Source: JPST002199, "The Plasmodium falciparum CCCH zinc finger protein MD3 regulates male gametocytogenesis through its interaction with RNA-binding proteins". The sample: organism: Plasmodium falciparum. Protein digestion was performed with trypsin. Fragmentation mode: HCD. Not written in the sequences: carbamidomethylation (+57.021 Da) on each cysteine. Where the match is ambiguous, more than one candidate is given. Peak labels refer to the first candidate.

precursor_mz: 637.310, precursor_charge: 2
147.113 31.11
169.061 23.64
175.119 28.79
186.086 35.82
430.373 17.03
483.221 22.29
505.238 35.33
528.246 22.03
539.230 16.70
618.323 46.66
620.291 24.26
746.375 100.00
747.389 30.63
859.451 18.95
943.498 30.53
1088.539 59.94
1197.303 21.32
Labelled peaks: 169.061 b2-NH3+; 175.119 y1+; 186.086 b2+; 505.238 y4+; 528.246 b5+; 618.323 y5+; 746.375 y6+; 859.451 y7+; 1088.539 y9+
Interpretation: GQDNIQINSER (confidence 99%)
Mods: none | Molecular formula: C50H84N18O21 | Theoretical neutral mass: 1272.6058 Da | Matched intensity: 66% | Cleavages seen: 6 of 10 | Neutral mass: 1272.605 Da | Specificity: one end was not made by the enzyme